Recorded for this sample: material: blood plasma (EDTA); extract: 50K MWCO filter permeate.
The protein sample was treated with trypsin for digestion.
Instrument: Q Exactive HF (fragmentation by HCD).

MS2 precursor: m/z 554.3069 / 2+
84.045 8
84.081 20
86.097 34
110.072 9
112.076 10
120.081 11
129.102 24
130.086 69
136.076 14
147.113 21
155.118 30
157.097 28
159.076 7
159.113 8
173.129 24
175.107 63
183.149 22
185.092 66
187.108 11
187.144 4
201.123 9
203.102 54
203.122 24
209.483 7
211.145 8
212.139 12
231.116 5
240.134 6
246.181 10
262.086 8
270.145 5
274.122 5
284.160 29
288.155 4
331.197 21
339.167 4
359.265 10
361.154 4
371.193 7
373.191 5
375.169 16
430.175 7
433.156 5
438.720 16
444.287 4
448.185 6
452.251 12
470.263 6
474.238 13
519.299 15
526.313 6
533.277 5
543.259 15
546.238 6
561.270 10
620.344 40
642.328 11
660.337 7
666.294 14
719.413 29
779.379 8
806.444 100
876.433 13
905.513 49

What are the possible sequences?
TTVSVTC(cam)LVK
Match probability: 99%

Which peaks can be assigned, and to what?
y1 147.11, y2 246.18, y3 359.27, y4 519.30, y5 620.34, y6 719.41, y7 806.44, y8 905.51, b2 203.10, y1-H2O 129.10, y1-NH3 130.09, b2-H2O 185.09, b3-H2O 284.16, b4-H2O 371.19, b5-H2O 470.26, a2 175.11, internal VS-CO 159.11, internal TV-CO 173.13, internal VS 187.11, internal TV 201.12, internal TC(cam) 262.09, internal TVS-H2O 270.15, internal C(cam)L 274.12, internal TVS 288.16, internal VTC(cam) 361.15, internal C(cam)LV 373.19, internal TC(cam)L 375.17, internal SVTC(cam) 448.19, internal VTC(cam)L 474.24, imm. K-NH3 84.08, imm. L/I 86.10

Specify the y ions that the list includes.
y1, y2, y3, y4, y5, y6, y7 and y8.

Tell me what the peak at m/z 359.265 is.
m/z 359.265 is y3: the last 3 residues (LVK), charge 1+.

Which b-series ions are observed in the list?
b2.

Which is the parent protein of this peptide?
Ig-like domain-containing protein (A0A452RR23, Ursus americanus), residues 261 to 270 (other genes whose proteins hold it: 9).